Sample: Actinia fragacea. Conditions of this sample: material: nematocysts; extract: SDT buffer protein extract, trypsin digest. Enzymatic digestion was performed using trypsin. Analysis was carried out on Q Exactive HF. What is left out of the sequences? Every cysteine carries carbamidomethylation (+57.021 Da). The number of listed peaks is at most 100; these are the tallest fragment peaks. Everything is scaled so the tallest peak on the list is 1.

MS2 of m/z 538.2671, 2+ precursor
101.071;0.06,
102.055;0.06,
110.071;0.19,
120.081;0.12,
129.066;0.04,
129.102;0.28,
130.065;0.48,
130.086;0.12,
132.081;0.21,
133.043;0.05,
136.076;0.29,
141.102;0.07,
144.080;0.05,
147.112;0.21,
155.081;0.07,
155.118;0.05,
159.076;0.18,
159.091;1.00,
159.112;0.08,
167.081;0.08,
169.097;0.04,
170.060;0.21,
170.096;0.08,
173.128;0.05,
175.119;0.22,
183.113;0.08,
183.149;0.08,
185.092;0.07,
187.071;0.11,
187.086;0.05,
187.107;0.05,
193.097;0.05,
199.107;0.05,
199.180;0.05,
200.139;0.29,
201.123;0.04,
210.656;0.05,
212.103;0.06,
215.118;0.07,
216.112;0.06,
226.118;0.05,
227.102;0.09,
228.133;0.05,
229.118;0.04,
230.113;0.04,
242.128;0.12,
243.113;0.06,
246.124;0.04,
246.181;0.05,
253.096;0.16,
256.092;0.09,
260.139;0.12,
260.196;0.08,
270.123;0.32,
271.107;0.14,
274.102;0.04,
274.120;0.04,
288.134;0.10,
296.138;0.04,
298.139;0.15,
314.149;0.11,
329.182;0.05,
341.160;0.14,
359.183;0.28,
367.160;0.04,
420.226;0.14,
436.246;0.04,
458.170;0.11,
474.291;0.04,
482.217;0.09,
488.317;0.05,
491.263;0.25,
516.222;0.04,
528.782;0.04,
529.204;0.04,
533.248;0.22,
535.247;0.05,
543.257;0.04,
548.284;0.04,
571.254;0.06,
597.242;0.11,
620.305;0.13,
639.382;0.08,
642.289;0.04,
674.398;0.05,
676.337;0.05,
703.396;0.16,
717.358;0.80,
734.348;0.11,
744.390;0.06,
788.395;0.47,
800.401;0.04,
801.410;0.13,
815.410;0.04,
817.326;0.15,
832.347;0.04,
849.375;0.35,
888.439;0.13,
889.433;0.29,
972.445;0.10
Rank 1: WTAPEACLK
Match confidence: high, 99%
Mods: only the fixed ones | Chemical formula: C48H74N12O14S | Monoisotopic mass: 1074.5168 Da | Matched intensity: 39% | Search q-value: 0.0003 | Protein: Tyrosine-protein kinase (LOC116293580, A0A6P8HKI4) | Order not shown by the fragments: W1-T2
Ion assignments:
102.055 E immonium
129.102 y1-18
130.086 y1-17
133.043 C(cam) immonium
147.112 y1
159.091 W immonium
260.139 a2
260.196 y2
270.123 b2-18
288.134 b2
298.139 int. APE
341.160 b3-18
359.183 y6^2
420.226 y3
458.170 int. PEAC
491.263 y4
571.254 int. PEACL
620.305 y5
717.358 y6
788.395 y7